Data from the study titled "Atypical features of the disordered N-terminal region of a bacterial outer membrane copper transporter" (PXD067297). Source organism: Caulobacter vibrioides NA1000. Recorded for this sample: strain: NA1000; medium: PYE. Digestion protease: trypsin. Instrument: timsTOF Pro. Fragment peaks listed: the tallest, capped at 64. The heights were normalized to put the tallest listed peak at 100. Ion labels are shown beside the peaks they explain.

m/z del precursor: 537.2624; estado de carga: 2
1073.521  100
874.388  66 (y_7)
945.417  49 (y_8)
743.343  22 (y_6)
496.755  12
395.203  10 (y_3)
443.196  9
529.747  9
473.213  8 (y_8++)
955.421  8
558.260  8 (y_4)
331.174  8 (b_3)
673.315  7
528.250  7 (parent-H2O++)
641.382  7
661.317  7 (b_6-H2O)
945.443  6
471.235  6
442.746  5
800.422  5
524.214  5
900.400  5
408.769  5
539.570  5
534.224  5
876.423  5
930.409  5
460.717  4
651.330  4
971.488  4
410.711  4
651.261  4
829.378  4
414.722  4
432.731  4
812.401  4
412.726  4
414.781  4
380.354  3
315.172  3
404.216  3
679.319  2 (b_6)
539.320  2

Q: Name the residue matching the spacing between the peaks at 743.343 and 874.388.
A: The step is 131.045; methionine (M) has residue mass 131.040 and matches it.

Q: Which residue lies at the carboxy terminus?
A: Arginine (R).

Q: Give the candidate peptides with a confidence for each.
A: {"KAMANYYGR": "secure"}

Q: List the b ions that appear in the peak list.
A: b3 and b6.

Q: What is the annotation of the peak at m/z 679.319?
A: Peak at m/z 679.319, assigned b_6: the first 6 residues (KAMANY), charge 1+.